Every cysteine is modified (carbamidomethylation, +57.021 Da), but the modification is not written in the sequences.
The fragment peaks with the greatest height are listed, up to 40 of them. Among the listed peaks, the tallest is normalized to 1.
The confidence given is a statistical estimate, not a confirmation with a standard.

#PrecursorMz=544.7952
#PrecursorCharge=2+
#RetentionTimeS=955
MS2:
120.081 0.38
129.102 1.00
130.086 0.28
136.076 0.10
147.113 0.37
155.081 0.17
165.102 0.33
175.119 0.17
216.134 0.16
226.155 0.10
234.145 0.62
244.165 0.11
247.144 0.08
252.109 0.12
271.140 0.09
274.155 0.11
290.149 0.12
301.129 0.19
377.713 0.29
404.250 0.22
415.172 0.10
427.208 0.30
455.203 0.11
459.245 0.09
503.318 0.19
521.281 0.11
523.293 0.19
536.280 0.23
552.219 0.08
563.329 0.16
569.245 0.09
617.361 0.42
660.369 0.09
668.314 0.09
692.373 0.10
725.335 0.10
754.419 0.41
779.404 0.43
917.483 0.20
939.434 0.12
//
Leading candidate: (+43.01)-KYHNVGLSK
Confidence: confident
Also possible: -
PTMs: carbamylation on the N-terminus
Theoretical neutral mass: 1087.5774 Da
Precursor mass error: -1.5 ppm
Explained intensity: 63%
Bonds covered: 7 of 8
Ions assigned: 129.102 -> y_1-H2O+; 234.145 -> y_2+; 617.361 -> y_6+; 754.419 -> y_7+; 147.113 -> y_1+; 377.713 -> y_7++; 130.086 -> y_1-NH3+; 536.280 -> p-NH3++; 404.250 -> y_4+; 917.483 -> y_8+; 503.318 -> y_5+; 301.129 -> internal-YH; 216.134 -> y_2-H2O+; 252.109 -> internal-HN; 455.203 -> b_3-NH3+; 136.076 -> imm(Y); 415.172 -> internal-YHN; 725.335 -> b_6-NH3+; 668.314 -> b_5-NH3+; 271.140 -> internal-NVG; 569.245 -> b_4-NH3+; 459.245 -> y_8++

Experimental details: Origin (species): Homo sapiens. Sample details: clinical group: histologically normal; time: adult; material: natural killer cells; extract: basic reversed-phase peptide fractionation; method: basic reversed-phase fractionation, LTQ Orbitrap Elite; fraction: 22. The peptides come from proteins digested with trypsin. The peptide ions were fragmented by HCD.